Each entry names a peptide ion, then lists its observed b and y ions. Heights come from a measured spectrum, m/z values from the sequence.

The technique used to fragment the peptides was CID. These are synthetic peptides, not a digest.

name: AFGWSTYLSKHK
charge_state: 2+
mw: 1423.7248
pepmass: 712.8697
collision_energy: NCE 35
m_z: [219.11,276.13,284.17,412.27,438.75,462.21,482.27,499.30,549.25,571.29,575.31,603.82,612.38,639.82,650.29,677.35,775.45,813.36,876.49,926.44,963.53,1013.47,1141.57,1149.61,1206.63,1278.63]
h: [5,8,21,7,1,13,7,25,9,1,22,91,24,12,5,26,25,5,37,9,100,5,14,7,25,4]
label: ["b2","b3","y2","y3","y7^2+","b4","y8^2+","y4","b5","b10^2+","y9^2+","y10^2+","y5","b11^2+","b6","y11^2+","y6","b7","y7","b8","y8","b9","b10","y9","y10","b11"]

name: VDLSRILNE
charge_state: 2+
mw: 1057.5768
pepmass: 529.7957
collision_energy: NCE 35
m_z: [215.10,262.10,328.19,342.71,375.19,399.25,415.22,422.75,456.27,480.26,488.27,571.32,644.37,684.40,731.40,797.49,844.49,911.53,959.52]
h: [14,52,6,1,15,7,5,21,21,2,13,15,8,26,22,100,30,25,4]
label: ["b2","y2","b3","b6^2+","y3","b7^2+","b4","y7^2+","b8^2+","y8^2+","y4","b5","y5","b6","y6","b7","y7","b8","y8"]

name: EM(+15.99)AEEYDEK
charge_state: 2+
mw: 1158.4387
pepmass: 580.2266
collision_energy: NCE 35
m_z: [276.16,277.09,391.18,477.16,515.71,554.25,606.21,683.29,769.27,812.33,883.37,884.30,1013.34,1030.40]
h: [13,5,39,1,9,70,2,100,3,27,43,19,4,1]
label: ["y2","b2","y3","b4","y8^2+","y4","b5","y5","b6","y6","y7","b7","b8","y8"]

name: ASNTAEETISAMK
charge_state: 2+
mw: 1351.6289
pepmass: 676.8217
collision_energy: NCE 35
m_z: [278.15,349.19,374.17,436.22,445.20,549.31,574.25,597.79,641.30,650.35,703.29,779.40,804.34,908.44,917.42,979.48,1004.45,1075.49,1080.52,1194.57,1206.53]
h: [7,12,13,43,18,13,8,22,7,22,5,37,5,100,12,48,8,3,13,3,10]
label: ["y2","y3","b4","y4","b5","y5","b6","y11^2+","y12^2+","y6","b7","y7","b8","y8","b9","y9","b10","b11","y10","y11","b12"]

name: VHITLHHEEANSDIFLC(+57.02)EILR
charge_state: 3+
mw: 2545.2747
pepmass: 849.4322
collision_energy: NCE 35
m_z: [237.13,265.67,288.20,345.68,350.22,351.21,401.29,402.23,419.74,451.27,475.76,484.26,530.33,532.30,548.78,564.35,584.30,589.82,633.33,641.32,684.84,690.36,701.41,725.87,742.35,790.39,798.89,803.44,838.47,872.43,923.44,928.97,950.51,967.51,991.97,1008.98,1048.52,1063.60,1073.50,1096.55,1099.04,1130.05,1155.58,1167.59,1178.62,1186.59,1224.11,1265.66,1281.63,1368.67,1379.70,1450.74,1483.69,1579.78]
h: [1,1,4,2,7,1,4,5,4,3,3,6,11,2,9,6,13,3,2,18,11,35,9,6,100,9,73,41,9,29,10,36,58,7,6,8,5,21,12,6,32,17,70,5,15,17,1,12,3,4,8,6,2,3]
label: ["b2","y4^2+","y2","y5^2+","b3","b6^2+","y3","y6^2+","b7^2+","b4","y7^2+","b8^2+","y4","y8^2+","b9^2+","b5","b10^2+","y9^2+","y10^2+","b11^2+","b12^2+","y5","b6","y12^2+","b13^2+","y13^2+","b14^2+","y6","b7","b15^2+","y15^2+","b16^2+","y7","b8","y16^2+","b17^2+","y17^2+","y8","b18^2+","b9","y18^2+","b19^2+","y19^2+","b10","y9","b20^2+","y20^2+","y10","b11","b12","y11","y12","b13","y13"]

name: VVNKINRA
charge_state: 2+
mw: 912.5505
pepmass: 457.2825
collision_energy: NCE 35
m_z: [199.14,246.16,301.19,313.19,358.21,360.20,407.75,412.76,441.28,473.28,554.37,601.38,715.42,814.49,824.51]
h: [27,4,5,18,100,34,36,71,8,68,6,21,50,5,2]
label: ["b2","y2","y5^2+","b3","y6^2+","y3","y7^2+","b7^2+","b4","y4","b5","y5","y6","y7","b7"]

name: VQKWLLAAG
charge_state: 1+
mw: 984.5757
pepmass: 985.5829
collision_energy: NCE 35
m_z: [542.31,630.36,655.39,758.46,768.48,839.51,910.55]
h: [4,2,7,6,35,57,100]
label: ["b4","y6","b5","y7","b6","b7","b8"]

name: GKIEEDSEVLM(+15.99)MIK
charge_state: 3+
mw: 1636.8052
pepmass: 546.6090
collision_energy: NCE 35
m_z: [186.12,260.20,299.21,326.18,336.66,375.72,380.18,391.24,428.25,440.24,444.70,483.75,494.24,538.27,557.29,605.79,624.29,651.36,670.31,672.32,689.82,726.85,746.36,750.43,759.35,879.47,888.39,987.46]
h: [5,7,2,11,1,25,3,6,5,3,14,3,36,44,3,1,17,47,2,6,20,2,100,22,5,3,19,8]
label: ["b2","y2","b3","y5^2+","b6^2+","y6^2+","b7^2+","y3","b4","y7^2+","b8^2+","y8^2+","b9^2+","y4","b5","y10^2+","b11^2+","y5","y11^2+","b6","b12^2+","y12^2+","b13^2+","y6","b7","y7","b8","b9"]

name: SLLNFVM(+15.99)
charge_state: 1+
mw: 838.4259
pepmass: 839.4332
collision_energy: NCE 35
m_z: [265.12,314.21,412.19,428.25,526.23,575.32,639.32,674.39]
h: [10,2,25,7,46,78,75,100]
label: ["y2","b3","y3","b4","y4","b5","y5","b6"]